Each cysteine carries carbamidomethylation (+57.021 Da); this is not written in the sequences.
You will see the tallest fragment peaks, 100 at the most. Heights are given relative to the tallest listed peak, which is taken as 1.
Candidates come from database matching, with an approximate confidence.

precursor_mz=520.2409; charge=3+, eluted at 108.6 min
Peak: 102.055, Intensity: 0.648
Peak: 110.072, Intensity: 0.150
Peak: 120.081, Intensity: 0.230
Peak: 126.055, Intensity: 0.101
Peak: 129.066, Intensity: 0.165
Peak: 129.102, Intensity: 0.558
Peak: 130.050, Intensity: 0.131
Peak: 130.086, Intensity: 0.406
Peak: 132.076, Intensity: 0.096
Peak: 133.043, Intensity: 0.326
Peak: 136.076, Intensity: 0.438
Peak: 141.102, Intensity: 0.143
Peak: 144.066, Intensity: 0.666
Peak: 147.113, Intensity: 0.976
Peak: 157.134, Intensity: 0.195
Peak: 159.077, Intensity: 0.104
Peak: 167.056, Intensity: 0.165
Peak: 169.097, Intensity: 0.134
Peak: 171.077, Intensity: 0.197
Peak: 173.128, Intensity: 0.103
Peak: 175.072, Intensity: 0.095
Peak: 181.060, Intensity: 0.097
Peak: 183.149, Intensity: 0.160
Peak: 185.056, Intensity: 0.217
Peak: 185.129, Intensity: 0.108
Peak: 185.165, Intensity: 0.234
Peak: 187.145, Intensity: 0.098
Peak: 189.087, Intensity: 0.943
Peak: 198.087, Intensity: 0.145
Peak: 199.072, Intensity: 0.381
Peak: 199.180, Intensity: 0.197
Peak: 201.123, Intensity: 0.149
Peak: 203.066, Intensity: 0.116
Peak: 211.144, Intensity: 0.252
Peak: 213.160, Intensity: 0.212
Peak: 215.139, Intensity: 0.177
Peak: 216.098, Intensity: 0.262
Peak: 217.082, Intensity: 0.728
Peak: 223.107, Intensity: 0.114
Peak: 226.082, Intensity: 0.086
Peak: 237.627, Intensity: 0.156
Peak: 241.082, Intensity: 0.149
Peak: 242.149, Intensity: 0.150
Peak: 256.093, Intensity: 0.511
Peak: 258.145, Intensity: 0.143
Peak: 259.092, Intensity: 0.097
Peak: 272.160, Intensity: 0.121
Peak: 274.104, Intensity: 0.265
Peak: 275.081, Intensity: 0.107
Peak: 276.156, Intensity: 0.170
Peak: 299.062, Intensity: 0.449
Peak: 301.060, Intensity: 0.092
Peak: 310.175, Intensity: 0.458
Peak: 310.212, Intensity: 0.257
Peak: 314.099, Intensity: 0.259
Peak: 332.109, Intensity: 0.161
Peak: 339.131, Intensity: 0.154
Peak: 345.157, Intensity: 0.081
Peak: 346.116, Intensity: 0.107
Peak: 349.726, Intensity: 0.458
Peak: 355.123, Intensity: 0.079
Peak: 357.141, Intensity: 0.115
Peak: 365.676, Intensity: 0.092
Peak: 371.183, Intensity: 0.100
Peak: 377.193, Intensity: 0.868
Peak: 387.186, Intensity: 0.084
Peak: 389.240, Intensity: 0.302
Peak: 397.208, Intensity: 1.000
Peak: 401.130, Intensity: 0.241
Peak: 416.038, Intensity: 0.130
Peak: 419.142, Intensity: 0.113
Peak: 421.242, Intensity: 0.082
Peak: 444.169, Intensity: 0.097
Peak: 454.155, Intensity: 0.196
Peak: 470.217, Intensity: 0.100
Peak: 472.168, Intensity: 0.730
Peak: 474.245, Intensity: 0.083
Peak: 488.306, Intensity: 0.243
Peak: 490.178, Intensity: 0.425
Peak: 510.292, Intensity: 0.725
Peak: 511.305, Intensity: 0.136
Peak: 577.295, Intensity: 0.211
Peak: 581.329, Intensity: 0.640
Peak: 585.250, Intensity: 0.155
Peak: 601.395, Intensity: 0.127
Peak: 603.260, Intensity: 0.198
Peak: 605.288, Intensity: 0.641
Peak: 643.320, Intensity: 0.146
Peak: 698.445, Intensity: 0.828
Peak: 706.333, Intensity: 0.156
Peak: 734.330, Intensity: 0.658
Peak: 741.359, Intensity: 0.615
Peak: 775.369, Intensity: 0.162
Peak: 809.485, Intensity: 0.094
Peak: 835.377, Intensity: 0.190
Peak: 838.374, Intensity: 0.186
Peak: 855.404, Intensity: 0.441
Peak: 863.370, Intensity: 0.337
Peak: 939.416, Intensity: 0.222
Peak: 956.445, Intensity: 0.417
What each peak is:
147.113 → y1
310.175 → y2
397.208 → y3
510.292 → y4
581.329 → y5
741.359 → y6
371.183 → y6 2+
855.404 → y7
956.445 → y8
217.082 → b2
332.109 → b3
419.142 → b4
490.178 → b5
603.260 → b6
129.102 → y1-H2O
130.086 → y1-NH3
838.374 → y7-NH3
939.416 → y8-NH3
470.217 → y8-NH3 2+
199.072 → b2-H2O
314.099 → b3-H2O
401.130 → b4-H2O
472.168 → b5-H2O
585.250 → b6-H2O
189.087 → a2
157.134 → int(AI-CO)
159.077 → int(SA)
173.128 → int(LS-CO)
175.072 → int(DS-CO)
185.056 → int(DS-H2O)
185.129 → int(AI)
187.145 → int(IT-CO)
198.087 → int(TN-H2O)
201.123 → int(LS)
203.066 → int(DS)
215.139 → int(IT)
216.098 → int(TN)
256.093 → int(DSA-H2O)
272.160 → int(SAI)
274.104 → int(DSA)
275.081 → int(NC)
345.157 → int(CAL)
346.116 → int(NCA)
387.186 → int(DSAI)
133.043 → immonium C(cam)
136.076 → immonium Y
Best hit: DTDSAITNCALSYK
Match confidence: 99%
Elemental formula: C64H103N17O26S
Calculated mass: 1557.6981 Da
From protein: Tenascin (TNC, P24821)
Species: Homo sapiens
Observed mass: 1557.701 Da
Residues whose order the peaks leave open: D1-T2

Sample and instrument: Material from Homo sapiens was analysed. The sample: material: colorectal tissue, microdissected cells (FFPE); clinical group: adenoma. Peptides were produced with trypsin as the protease. Fragmented using HCD.